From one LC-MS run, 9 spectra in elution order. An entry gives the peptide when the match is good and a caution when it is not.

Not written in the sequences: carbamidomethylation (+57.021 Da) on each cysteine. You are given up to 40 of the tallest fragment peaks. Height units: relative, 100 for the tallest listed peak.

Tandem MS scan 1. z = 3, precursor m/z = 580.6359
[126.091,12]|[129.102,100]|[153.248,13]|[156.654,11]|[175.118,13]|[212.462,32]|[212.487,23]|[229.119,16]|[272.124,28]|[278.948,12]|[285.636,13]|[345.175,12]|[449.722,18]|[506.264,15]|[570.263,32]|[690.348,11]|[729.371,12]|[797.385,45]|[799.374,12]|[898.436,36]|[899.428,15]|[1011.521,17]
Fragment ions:
y1 175.118
y4 570.263
y4 2+ 285.636
y6 797.385
y7 898.436
y7 2+ 449.722
y8 1011.521
y8 2+ 506.264
b3 345.175
b7 729.371
internal VE 229.119
internal DGV 272.124
imm K(ac)-NH3 126.091
Putative peptide: TKDGVVEITGK[Acetyl]HEER (0.90)
Elemental formula: C73H122N22O27
Monoisotopic mass: 1738.8850 Da
Mass error: +0.5 ppm
Explained intensity: 54%

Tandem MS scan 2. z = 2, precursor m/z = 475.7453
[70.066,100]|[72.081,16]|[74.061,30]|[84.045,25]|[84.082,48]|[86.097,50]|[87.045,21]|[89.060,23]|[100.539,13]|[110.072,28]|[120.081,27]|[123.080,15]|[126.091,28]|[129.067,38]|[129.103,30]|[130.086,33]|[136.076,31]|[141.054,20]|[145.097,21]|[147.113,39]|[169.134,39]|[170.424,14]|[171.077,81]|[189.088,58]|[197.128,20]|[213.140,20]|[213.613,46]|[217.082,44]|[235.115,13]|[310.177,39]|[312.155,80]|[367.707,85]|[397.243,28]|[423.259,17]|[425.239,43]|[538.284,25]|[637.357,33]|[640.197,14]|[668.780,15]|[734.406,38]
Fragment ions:
y1 147.113
y2 310.177
y3 423.259
y4 538.284
y5 637.357
y6 734.406
y6 2+ 367.707
b2 217.082
y1-H2O 129.103
y1-NH3 130.086
a1 74.061
a2 189.088
internal PV-CO 169.134
internal PV 197.128
internal DPV 312.155
internal PVDI 425.239
imm P 70.066
imm V 72.081
imm K-NH3 84.082
imm L/I 86.097
imm Y 136.076
Putative peptide: TDPVDIYK (0.95)
Elemental formula: C43H67N9O15
Monoisotopic mass: 949.4757 Da
Mass error: +0.4 ppm
Explained intensity: 65%

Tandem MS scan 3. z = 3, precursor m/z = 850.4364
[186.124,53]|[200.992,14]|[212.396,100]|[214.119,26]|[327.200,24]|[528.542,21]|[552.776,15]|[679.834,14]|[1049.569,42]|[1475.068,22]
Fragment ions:
y9 1049.569
b2 214.119
b3 327.200
a2 186.124
Putative peptide: NVIIWGNHSSTQYPDVNHAK[Acetyl]VK (0.55)

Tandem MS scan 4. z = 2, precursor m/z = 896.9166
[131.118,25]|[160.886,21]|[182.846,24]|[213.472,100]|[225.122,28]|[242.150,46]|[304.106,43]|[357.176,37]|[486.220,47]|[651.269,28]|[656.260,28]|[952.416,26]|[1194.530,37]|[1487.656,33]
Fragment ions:
y5 651.269
y7 952.416
y9 1194.530
b2 242.150
b3 357.176
b4 486.220
b2-NH3 225.122
Putative peptide: LQDEIQNMK[Acetyl]EEM[Oxidation]AR (0.80) or LQDEIQNM[Oxidation]K[Acetyl]EEMAR (0.10)
Same sequence; the site is what is uncertain.

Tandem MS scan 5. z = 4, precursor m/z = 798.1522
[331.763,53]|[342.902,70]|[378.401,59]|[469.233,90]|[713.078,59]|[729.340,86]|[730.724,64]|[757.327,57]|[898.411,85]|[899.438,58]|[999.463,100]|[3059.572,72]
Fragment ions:
y8 898.411
y9 999.463
b8 2+ 469.233
Putative peptide: ALSDHHIYLEGTLLK[Acetyl]PNM[Oxidation]VTPGHACTQK (0.60)

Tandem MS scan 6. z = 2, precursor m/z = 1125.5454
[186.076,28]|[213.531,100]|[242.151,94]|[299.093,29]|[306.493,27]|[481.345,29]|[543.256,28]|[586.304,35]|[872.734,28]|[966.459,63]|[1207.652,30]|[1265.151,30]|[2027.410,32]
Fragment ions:
y9 966.459
y11 1207.652
b2 242.151
b4 543.256
Putative peptide: AK[Acetyl]WDAWNELKGTSKEDAMK (0.55)

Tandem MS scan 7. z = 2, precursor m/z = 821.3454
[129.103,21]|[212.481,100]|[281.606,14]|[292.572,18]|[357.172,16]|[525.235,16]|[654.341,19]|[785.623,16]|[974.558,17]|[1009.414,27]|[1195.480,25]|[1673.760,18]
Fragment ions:
y9 1009.414
y10 1195.480
Putative peptide: DSMIWDCTCIGAGR (0.60)

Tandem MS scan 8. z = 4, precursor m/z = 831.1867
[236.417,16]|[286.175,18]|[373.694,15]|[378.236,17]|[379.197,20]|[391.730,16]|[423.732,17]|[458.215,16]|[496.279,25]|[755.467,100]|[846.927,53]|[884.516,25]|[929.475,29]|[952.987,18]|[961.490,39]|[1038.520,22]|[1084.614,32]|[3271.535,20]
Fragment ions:
y7 755.467
y7 2+ 378.236
y8 884.516
y10 1084.614
y16 2+ 929.475
b3 286.175
b16 2+ 846.927
b18 2+ 952.987
internal PVAVE 496.279
Putative peptide: SVVLM[Oxidation]SHLGRPDGVPMPDK[Acetyl]YSLEPVAVELK (0.45) or SVVLMSHLGRPDGVPM[Oxidation]PDK[Acetyl]YSLEPVAVELK (0.10)
Same sequence; the site is what is uncertain.

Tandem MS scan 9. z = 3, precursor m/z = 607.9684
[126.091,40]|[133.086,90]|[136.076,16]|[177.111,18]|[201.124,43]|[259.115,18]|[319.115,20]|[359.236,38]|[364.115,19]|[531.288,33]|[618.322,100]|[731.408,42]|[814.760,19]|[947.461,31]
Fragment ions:
y3 359.236
y5 531.288
y6 618.322
y7 731.408
y9 947.461
a2 201.124
internal M[Oxidation]TD 364.115
imm K(ac)-NH3 126.091
Putative peptide: DLM[Oxidation]TDLK[Acetyl]SEISGDLAR (0.85) or [Acetyl]-DLM[Oxidation]TDLKSEISGDLAR (0.05)
Same sequence; the site is what is uncertain.
Elemental formula: C75H128N20O30S
Monoisotopic mass: 1820.8826 Da
Mass error: +0.4 ppm
Explained intensity: 66%

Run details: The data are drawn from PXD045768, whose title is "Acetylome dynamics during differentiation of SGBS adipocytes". The sample was obtained from Homo sapiens. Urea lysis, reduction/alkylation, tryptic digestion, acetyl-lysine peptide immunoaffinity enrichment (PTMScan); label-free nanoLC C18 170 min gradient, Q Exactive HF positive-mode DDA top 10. Recorded for this sample: strain: SGBS; material: differentiating adipocytes (cells); treatment: adipogenic differentiation; extract: acetyl-lysine immunoaffinity enriched peptides. Enzyme: trypsin. Run on Q Exactive HF.